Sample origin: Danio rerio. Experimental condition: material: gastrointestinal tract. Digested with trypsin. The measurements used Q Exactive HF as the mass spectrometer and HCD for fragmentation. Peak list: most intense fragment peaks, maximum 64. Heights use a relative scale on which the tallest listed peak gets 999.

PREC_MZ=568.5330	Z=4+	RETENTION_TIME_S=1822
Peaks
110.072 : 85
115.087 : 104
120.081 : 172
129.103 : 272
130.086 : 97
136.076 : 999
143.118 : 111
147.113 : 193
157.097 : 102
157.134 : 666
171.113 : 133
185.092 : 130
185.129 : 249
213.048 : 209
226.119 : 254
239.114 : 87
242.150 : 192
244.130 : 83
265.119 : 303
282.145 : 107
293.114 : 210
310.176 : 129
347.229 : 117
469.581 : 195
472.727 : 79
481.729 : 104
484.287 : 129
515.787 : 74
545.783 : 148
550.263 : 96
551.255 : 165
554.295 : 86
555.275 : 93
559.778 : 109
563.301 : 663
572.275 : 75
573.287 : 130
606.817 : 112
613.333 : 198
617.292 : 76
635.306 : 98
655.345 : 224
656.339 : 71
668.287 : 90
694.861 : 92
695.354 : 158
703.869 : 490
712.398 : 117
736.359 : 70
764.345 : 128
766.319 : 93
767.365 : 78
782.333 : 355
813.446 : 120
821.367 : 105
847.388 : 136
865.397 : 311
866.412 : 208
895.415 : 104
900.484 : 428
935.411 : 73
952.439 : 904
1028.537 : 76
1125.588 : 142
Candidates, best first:
1) YEDKVETPPSPQSTVEHTVK | high, 99%
Monoisotopic mass: 2270.1067 Da
Precursor error: -1.7 ppm
Matched intensity: 59%
Backbone bonds with an ion: 15 of 19
Protein's organism: Danio rerio
Measured neutral mass: 2270.103 Da
Order not fixed by the main ion series: Y1-E2, D3-V5, T18-V19
Ions assigned:
m/z 110.072: imm H
m/z 129.103: y1-H2O
m/z 130.086: y1-NH3
m/z 136.076: imm Y
m/z 147.113: y1
m/z 157.097: PS-CO internal
m/z 185.092: PS internal
m/z 226.119: PQ internal
m/z 239.114: HT internal
m/z 244.130: DK internal
m/z 265.119: a2
m/z 282.145: PPS internal
m/z 293.114: b2
m/z 347.229: y3
m/z 469.581: y13+++
m/z 472.727: b8-H2O++
m/z 481.729: b8++
m/z 484.287: y4
m/z 554.295: y10-H2O++
m/z 563.301: y10++
m/z 606.817: y11++
m/z 613.333: y5
m/z 617.292: b5-H2O
m/z 635.306: b5
m/z 655.345: y12++
m/z 694.861: y13-H2O++
m/z 695.354: y13-NH3++
m/z 703.869: y13++
m/z 712.398: y6
m/z 764.345: b6
m/z 813.446: y7
m/z 847.388: b7-H2O
m/z 865.397: b7
m/z 900.484: y8
m/z 1028.537: y9
m/z 1125.588: y10